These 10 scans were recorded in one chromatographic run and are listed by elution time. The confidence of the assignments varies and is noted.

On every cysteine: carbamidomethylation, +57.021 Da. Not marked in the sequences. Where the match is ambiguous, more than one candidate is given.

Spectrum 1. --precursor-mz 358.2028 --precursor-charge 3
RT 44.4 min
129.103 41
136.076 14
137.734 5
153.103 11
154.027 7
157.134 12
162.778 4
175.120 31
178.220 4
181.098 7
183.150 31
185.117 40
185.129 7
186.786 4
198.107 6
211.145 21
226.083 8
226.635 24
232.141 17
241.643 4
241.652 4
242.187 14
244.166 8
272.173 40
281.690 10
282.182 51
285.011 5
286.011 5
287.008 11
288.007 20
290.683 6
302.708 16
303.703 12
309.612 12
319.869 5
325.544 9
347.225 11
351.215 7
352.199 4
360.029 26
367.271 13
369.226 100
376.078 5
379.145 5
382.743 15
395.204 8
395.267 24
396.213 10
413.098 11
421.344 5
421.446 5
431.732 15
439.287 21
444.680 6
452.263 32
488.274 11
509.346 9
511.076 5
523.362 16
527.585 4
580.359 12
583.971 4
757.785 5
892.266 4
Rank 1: PLALKT[+79.9663]PPR
ID confidence: very high
Molecular formula: C46H82N13O14P
Error: +2.2 ppm
Bonds covered: 8 of 8
Residues the ladder does not order: none
Ion assignments: 157.134 -> int. LA-28, 175.120 -> y1, 183.150 -> a2, 185.117 -> y3^2, 185.129 -> int. LA, 211.145 -> b2, 226.635 -> y4-98^2, 242.187 -> int. LK, 272.173 -> y2, 282.182 -> b3, 290.683 -> y5-98^2, 303.703 -> b6-98^2, 325.544 -> precursor-98^3, 347.225 -> y6-98^2, 351.215 -> y3-18, 352.199 -> precursor-18^3, 367.271 -> a4, 369.226 -> y3, 382.743 -> y7-98^2, 395.267 -> b4, 396.213 -> y6^2, 431.732 -> y7^2, 439.287 -> y8-98^2, 452.263 -> y4-98, 488.274 -> y8^2, 523.362 -> b5, 580.359 -> y5-98

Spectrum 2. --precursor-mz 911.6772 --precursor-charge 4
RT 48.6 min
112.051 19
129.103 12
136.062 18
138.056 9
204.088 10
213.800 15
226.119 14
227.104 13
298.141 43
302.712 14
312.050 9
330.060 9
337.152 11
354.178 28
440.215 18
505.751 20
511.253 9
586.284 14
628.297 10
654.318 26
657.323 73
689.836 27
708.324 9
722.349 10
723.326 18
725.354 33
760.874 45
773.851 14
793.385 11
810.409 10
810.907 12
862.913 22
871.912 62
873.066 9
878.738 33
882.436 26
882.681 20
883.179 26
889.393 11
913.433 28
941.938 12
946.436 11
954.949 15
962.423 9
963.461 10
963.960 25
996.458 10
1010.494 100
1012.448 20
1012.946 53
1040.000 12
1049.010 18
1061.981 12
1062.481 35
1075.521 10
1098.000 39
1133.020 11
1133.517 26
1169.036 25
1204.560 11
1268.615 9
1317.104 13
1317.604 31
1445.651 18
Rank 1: KAQEEAPQQPEAAAAVTT[+79.9663]PVTPAGHGHPEAN[+0.9840]SNEK
ID confidence: moderate
Close rivals: KAQEEAPQQPEAAAAVTT[+79.9663]PVTPAGHGHPEANSN[+0.9840]EK - very low
Ion assignments for the first candidate: 129.103 -> y1-18, 226.119 -> int. PQ, 227.104 -> int. PE, 298.141 -> int. EAP, 354.178 -> int. PQQ, 440.215 -> b4-17, 505.751 -> b9^2, 511.253 -> int. PEAAAA, 586.284 -> b5, 654.318 -> b12^2, 657.323 -> b6, 689.836 -> b13^2, 723.326 -> y14^2, 725.354 -> b14^2, 760.874 -> b15^2, 773.851 -> y15^2, 810.409 -> b16^2, 810.907 -> b16^2 M+1, 862.913 -> y17-18^2, 871.912 -> y17^2, 878.738 -> y26^3, 882.436 -> b8, 889.393 -> y8, 913.433 -> y18-98^2, 962.423 -> y18^2, 963.960 -> y19-98^2, 996.458 -> y29^3, 1010.494 -> b9, 1012.946 -> y19^2, 1049.010 -> y21-98^2, 1062.481 -> y20^2, 1098.000 -> y21^2, 1133.517 -> y22^2, 1169.036 -> y23^2, 1204.560 -> y24^2, 1268.615 -> y26-98^2, 1317.604 -> y26^2, 1445.651 -> y14

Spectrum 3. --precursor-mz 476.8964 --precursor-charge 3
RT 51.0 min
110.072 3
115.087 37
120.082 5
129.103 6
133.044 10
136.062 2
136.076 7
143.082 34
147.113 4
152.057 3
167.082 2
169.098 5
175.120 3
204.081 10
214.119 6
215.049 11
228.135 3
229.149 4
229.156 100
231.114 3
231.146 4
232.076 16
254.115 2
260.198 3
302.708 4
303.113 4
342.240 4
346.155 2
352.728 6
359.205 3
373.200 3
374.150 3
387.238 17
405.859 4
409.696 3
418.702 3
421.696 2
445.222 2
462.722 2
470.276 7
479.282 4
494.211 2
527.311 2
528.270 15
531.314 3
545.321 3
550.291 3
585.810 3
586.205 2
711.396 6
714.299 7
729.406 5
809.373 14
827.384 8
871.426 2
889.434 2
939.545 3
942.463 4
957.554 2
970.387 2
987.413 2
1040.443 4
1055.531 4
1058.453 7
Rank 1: AAACPSS[+79.9663]PHKIPL
ID confidence: very high
Molecular formula: C59H98N17O20PS
Error: +2.9 ppm
Bonds covered: 6 of 12
Residues the ladder does not order: P5-S7, P8-K10, P12-L13
Ion assignments: 110.072 -> immonium H, 115.087 -> a2, 133.044 -> immonium C(cam), 143.082 -> b2, 204.081 -> int. AC-28, 214.119 -> b3, 229.156 -> y2, 232.076 -> int. AC, 303.113 -> int. AAC, 342.240 -> y3, 346.155 -> a4, 352.728 -> y6^2, 374.150 -> b4, 387.238 -> y7-98^2, 405.859 -> y10^3, 479.282 -> y9-98^2, 528.270 -> y9^2, 586.205 -> int. PSS[+79.9663]PH, 714.299 -> int. PSS[+79.9663]PHK, 957.554 -> y9-98, 1055.531 -> y9

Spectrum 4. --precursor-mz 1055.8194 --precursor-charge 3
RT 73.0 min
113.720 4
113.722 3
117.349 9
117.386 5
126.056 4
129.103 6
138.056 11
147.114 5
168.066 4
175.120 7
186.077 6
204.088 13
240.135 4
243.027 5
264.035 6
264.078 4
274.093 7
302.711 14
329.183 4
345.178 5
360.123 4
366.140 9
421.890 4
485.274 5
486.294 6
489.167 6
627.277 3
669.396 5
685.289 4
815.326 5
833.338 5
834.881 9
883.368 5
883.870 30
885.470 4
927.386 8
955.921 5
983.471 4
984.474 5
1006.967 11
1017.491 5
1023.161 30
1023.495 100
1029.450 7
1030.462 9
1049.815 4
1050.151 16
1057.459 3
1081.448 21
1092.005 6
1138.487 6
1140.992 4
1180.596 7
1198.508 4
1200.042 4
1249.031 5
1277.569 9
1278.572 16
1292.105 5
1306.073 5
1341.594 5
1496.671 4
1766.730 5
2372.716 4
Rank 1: KAEGVALTN[+0.9840]ATGAVEST[+79.9663]SQAGDRGSVSSYDR
ID confidence: high
Molecular formula: C125H206N39O55P
Error: +3.3 ppm
Bonds covered: 7 of 30
Residues the ladder does not order: K1-E3, G4-V5, A6-L7, A10-V26, S27-D30
Ion assignments: 175.120 -> y1, 329.183 -> b3, 485.274 -> b5, 627.277 -> y5, 669.396 -> b7, 885.470 -> b9, 1023.161 -> precursor-98^3, 1023.495 -> precursor-98^3 M+1, 1049.815 -> precursor-18^3, 1050.151 -> precursor-17^3, 1092.005 -> y22-98^2, 1140.992 -> y22^2, 1198.508 -> y23^2, 1200.042 -> y24-98^2, 1249.031 -> y24^2, 1292.105 -> y26-98^2

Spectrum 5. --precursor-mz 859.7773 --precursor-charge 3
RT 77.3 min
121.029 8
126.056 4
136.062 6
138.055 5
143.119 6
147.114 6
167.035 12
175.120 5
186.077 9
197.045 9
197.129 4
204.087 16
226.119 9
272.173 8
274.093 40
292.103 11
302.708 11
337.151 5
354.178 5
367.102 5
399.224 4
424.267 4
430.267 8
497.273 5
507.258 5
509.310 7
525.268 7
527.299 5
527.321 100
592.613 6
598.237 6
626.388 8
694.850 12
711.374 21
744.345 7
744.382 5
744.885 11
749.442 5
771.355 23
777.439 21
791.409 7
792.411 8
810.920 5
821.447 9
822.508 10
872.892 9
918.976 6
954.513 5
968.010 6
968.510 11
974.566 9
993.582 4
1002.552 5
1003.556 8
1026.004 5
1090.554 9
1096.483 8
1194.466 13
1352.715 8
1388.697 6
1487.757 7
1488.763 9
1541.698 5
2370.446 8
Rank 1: GLPRPQQPQQEEVTS[+79.9663]PVVPPSVK
ID confidence: moderate
Close rivals: GLPRPQQPQQEEVT[+79.9663]SPVVPPSVK - very low
Ion assignments for the first candidate: 143.119 -> a2, 147.114 -> y1, 354.178 -> int. PQQ, 424.267 -> b4, 430.267 -> y4, 509.310 -> y5-18, 527.321 -> y5, 626.388 -> y6, 694.850 -> b12^2, 744.382 -> b13^2, 749.442 -> a7, 777.439 -> b7, 822.508 -> y8, 1002.552 -> b9, 1026.004 -> b18^2, 1090.554 -> y10, 1388.697 -> b12, 1487.757 -> b13, 1488.763 -> b13 M+1

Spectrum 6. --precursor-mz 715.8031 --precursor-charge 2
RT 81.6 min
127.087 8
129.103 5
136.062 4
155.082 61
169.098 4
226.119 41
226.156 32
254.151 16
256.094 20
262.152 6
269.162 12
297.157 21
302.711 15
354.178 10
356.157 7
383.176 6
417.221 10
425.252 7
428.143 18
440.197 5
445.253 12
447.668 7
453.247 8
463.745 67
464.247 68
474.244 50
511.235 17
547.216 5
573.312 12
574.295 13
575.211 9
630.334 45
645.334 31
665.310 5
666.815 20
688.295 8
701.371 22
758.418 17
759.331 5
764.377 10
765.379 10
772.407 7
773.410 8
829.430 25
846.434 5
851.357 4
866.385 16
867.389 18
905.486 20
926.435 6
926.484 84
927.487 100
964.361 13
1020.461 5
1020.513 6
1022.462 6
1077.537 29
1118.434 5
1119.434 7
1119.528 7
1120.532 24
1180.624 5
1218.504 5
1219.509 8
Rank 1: S[+79.9663]GEGDFLAEGGGVR
ID confidence: very high
Molecular formula: C56H88N17O25P
Error: +2.9 ppm
Bonds covered: 7 of 13
Residues the ladder does not order: S1-E3, G10-R14
Ion assignments: 256.094 -> b3-98, 428.143 -> b5-98, 445.253 -> y5, 453.247 -> y9^2, 574.295 -> y6, 575.211 -> b6-98, 645.334 -> y7, 666.815 -> precursor-98^2, 688.295 -> b7-98, 758.418 -> y8, 759.331 -> b8-98, 905.486 -> y9, 1020.513 -> y10, 1077.537 -> y11

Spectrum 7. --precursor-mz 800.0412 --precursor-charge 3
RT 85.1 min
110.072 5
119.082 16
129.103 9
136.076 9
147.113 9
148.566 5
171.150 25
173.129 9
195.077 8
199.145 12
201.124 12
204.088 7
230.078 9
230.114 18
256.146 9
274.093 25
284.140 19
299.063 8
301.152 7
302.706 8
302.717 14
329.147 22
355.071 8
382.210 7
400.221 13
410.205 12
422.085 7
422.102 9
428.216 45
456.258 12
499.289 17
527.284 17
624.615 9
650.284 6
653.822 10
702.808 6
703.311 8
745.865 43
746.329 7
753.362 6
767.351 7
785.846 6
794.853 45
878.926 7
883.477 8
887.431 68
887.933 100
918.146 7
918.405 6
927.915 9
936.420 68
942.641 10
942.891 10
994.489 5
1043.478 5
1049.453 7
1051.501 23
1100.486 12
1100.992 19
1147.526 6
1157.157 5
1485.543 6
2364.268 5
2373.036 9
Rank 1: VVN[+0.9840]GGVPWPSPCPS[+79.9663]PSSRPPSR
ID confidence: high
Molecular formula: C101H157N30O34PS
Error: +3.4 ppm
Bonds covered: 9 of 21
Residues the ladder does not order: N3-G5, P7-W8, P11-C12, P13-S14, P15-R18, P19-R22
Ion assignments: 171.150 -> a2, 199.145 -> b2, 230.078 -> int. N[+0.9840]GG, 256.146 -> int. PW-28, 284.140 -> int. PW, 329.147 -> int. VN[+0.9840]GG, 400.221 -> a5, 410.205 -> b5-18, 428.216 -> b5, 456.258 -> y4, 499.289 -> a6, 527.284 -> b6, 653.822 -> y12-98^2, 702.808 -> y12^2, 703.311 -> y12^2 M+1, 745.865 -> y14-98^2, 746.329 -> y13^2, 785.846 -> y14-18^2, 794.853 -> y14^2, 883.477 -> y8, 887.431 -> y16-98^2, 887.933 -> y16-98^2 M+1, 927.915 -> y16-17^2, 936.420 -> y16^2, 1051.501 -> y20-98^2, 1100.486 -> y20^2, 1100.992 -> y20^2 M+1, 1147.526 -> y10

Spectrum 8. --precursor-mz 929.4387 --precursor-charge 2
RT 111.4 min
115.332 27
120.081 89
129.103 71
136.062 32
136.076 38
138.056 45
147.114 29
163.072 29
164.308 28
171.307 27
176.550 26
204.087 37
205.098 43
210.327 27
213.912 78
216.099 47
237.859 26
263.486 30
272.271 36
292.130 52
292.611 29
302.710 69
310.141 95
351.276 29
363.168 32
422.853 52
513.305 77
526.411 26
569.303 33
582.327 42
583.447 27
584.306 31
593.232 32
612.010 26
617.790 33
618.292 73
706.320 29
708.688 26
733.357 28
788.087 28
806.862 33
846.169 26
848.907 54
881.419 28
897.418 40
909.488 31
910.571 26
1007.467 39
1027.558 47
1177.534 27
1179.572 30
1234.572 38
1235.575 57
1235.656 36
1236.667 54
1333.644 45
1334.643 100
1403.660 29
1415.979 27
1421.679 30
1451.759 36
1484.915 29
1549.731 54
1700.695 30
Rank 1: KLGDVS[+79.9663]PTQIDVSQFGS
ID confidence: high
Close rivals: KLGDVSPT[+79.9663]QIDVSQFGS - very low
Molecular formula: C77H125N20O31P
Error: +3.8 ppm
Bonds covered: 5 of 16
Residues the ladder does not order: K1-V5, S6-D11, S13-Q14, G16-S17
Ion assignments for the first candidate: 120.081 -> immonium F, 163.072 -> y2, 292.130 -> y3-18, 310.141 -> y3, 363.168 -> int. SQF, 513.305 -> b5, 582.327 -> b6-98, 617.790 -> b11^2, 1234.572 -> b11, 1235.575 -> b11 M+1, 1235.656 -> b12-98, 1333.644 -> b12, 1403.660 -> b13-17

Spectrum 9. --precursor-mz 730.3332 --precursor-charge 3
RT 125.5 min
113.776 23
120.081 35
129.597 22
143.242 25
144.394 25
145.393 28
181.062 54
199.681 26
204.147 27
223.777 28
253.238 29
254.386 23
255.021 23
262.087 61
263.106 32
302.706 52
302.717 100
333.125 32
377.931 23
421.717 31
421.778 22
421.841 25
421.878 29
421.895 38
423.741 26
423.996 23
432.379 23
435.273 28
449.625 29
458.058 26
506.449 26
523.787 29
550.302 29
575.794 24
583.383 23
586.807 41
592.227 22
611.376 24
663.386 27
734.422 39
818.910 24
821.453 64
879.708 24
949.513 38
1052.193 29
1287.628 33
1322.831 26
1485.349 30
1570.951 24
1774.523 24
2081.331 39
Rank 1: NM[+15.9949]ANLS[+79.9663]GVN[+0.9840]GSPQSALDFIR selected as M+1
ID confidence: moderate
Close rivals: NM[+15.9949]AN[+0.9840]LS[+79.9663]GVNGSPQSALDFIR selected as M+1 - very low
Ion assignments for the first candidate: 120.081 -> immonium F, 262.087 -> b2, 333.125 -> b3, 435.273 -> y3, 523.787 -> y9^2, 550.302 -> y4, 586.807 -> y11-18^2, 663.386 -> y5, 734.422 -> y6, 821.453 -> y7, 949.513 -> y8, 1287.628 -> y12-18

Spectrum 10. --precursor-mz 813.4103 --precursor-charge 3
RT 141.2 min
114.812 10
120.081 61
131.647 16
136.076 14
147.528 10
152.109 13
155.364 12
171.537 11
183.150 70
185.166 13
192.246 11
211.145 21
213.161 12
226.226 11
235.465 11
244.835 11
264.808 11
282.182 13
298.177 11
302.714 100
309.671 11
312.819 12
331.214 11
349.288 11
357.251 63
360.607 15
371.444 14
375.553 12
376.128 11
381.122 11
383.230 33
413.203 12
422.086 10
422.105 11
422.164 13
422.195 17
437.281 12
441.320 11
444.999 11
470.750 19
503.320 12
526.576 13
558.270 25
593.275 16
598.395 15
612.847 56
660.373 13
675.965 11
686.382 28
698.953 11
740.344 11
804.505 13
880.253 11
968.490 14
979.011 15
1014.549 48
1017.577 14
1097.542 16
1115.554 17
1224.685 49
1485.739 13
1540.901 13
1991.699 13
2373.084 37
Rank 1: VIS[+79.9663]TPPT[+79.9663]PIFPISDDVGAIPIK selected as M+1
ID confidence: low
Close rivals: VIST[+79.9663]PPT[+79.9663]PIFPISDDVGAIPIK selected as M+1 - low
Ion assignments for the first candidate: 120.081 -> immonium F, 185.166 -> a2, 213.161 -> b2, 282.182 -> b3-98, 298.177 -> int. PIS, 357.251 -> y3, 376.128 -> int. PPT[+79.9663], 383.230 -> b4-98, 413.203 -> int. PISD, 598.395 -> y6, 612.847 -> y12^2, 686.382 -> y13^2, 968.490 -> b9-98, 979.011 -> y18^2, 1014.549 -> y10, 1115.554 -> b10-98, 1224.685 -> y12

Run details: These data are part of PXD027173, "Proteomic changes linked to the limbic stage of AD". The biological source of the sample is Homo sapiens. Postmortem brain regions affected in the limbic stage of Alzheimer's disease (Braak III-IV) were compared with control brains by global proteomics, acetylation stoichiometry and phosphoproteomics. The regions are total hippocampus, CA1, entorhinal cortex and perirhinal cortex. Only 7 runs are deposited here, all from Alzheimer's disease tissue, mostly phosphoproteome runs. The sample: material: brain tissue, perirhinal cortex; clinical group: Alzheimer's disease (Braak stage III-IV); extract: Fe(III)-IMAC phosphopeptide enrichment. Protein digestion was performed with trypsin. Which instrument and fragmentation? Q Exactive HF and HCD.